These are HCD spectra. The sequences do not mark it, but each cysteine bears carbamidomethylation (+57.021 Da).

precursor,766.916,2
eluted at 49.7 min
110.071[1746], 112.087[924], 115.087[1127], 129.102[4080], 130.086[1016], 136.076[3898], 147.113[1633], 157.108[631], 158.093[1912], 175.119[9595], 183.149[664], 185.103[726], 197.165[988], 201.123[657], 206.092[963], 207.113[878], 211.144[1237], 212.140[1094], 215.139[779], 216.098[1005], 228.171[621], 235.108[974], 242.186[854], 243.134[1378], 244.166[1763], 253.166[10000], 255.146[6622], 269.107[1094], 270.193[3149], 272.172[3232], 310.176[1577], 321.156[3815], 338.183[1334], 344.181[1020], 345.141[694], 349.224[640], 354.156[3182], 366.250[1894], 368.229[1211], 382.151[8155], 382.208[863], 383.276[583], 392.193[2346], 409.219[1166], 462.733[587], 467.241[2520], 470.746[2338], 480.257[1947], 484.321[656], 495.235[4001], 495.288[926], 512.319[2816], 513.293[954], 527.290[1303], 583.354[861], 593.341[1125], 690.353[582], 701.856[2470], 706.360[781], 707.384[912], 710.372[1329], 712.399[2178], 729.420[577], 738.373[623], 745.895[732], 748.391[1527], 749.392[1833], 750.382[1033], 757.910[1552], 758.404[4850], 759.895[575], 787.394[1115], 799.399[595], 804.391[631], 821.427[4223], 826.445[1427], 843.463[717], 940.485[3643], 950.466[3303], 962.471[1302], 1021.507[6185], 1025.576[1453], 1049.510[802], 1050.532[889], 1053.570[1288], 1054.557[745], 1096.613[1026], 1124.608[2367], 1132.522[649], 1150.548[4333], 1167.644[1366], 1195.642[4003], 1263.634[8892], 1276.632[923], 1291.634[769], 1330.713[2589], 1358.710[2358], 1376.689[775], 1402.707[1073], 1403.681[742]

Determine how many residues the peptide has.
Residues: 13.

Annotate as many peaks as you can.
* 112.087 = immonium R-NH3
* 136.076 = immonium Y
* 157.108 = y1-H2O
* 158.093 = y1-NH3
* 175.119 = y1
* 207.113 = internal AY-CO
* 215.139 = internal LE-CO
* 235.108 = internal AY
* 243.134 = internal LE
* 253.166 = b2-NH3
* 270.193 = b2
* 321.156 = y2-NH3
* 338.183 = y2
* 366.250 = b3-NH3
* 383.276 = b3
* 392.193 = y3-NH3
* 409.219 = y3
* 470.746 = b8^2
* 480.257 = y4
* 484.321 = a4
* 495.288 = b4-NH3
* 512.319 = b4
* 527.290 = b9^2
* 583.354 = b5
* 593.341 = y5
* 690.353 = y6-NH3
* 701.856 = y12-NH3^2
* 707.384 = y6
* 710.372 = y12^2
* 712.399 = b6
* 757.910 = p-H2O^2
* 758.404 = p-NH3^2
* 821.427 = y7
* 826.445 = b7
* 940.485 = b8
* 950.466 = y8
* 1021.507 = y9
* 1025.576 = a9
* 1053.570 = b9
* 1096.613 = a10
* 1124.608 = b10
* 1150.548 = y10
* 1167.644 = a11
* 1195.642 = b11
* 1263.634 = y11
* 1330.713 = a12
* 1358.710 = b12
* 1402.707 = y12-NH3

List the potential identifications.
LRLEAENNLAAYR, probability 99%